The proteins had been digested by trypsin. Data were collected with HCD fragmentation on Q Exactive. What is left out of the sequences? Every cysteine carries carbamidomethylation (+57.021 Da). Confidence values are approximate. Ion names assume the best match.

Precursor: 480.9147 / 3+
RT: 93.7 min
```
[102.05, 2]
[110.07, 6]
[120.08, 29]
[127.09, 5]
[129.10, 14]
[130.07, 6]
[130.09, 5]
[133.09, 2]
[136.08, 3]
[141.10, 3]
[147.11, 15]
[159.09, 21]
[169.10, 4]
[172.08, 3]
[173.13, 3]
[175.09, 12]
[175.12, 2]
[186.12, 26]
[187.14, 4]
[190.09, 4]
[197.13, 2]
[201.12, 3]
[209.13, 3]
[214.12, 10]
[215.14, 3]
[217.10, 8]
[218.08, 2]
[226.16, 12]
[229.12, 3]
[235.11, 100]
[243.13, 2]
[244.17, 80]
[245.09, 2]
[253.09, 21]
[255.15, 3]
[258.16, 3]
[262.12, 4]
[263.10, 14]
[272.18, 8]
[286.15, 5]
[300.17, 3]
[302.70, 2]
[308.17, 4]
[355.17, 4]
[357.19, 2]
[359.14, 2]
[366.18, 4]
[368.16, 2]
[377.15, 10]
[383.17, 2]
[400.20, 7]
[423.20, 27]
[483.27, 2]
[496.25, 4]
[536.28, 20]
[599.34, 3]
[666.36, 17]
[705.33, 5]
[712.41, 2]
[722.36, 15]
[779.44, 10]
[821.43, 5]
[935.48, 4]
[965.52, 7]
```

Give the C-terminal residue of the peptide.
Lysine [K].

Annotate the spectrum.
147.11 [y1 +K]; 244.17 [y2 +P]; 496.25 [y4 +HD]; 666.36 [y6 +GL]; 779.44 [y7 +I]; 965.52 [y8 +W]; 483.27 [y8²⁺]; 263.10 [b2 +DF]; 377.15 [b3 +N]; 129.10 [y1-H2O]; 130.09 [y1-NH3]; 226.16 [y2-H2O]; 245.09 [b2-H2O]; 359.14 [b3-H2O]; 235.11 [a2]; 186.12 [internal-NV-CO]; 214.12 [internal-NV]; 253.09 [internal-HD]; 258.16 [internal-VW-CO]; 262.12 [internal-FN]; 272.18 [internal-WI-CO]; 286.15 [internal-VW]; 300.17 [internal-WI]; 308.17 [internal-GLH]; 357.19 [internal-WIG]; 366.18 [internal-LHD]; 400.20 [internal-NVW]; 423.20 [internal-GLHD]; 110.07 [Imm-H]; 120.08 [Imm-F]; 159.09 [Imm-W]

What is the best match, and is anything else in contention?
DFNVWIGLHDPK, 99%

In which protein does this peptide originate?
Lithostathine-1-alpha (REG1A, P05451, Homo sapiens), residues 95 to 106.

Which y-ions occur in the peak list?
y1, y2, y4, y6, y7 and y8.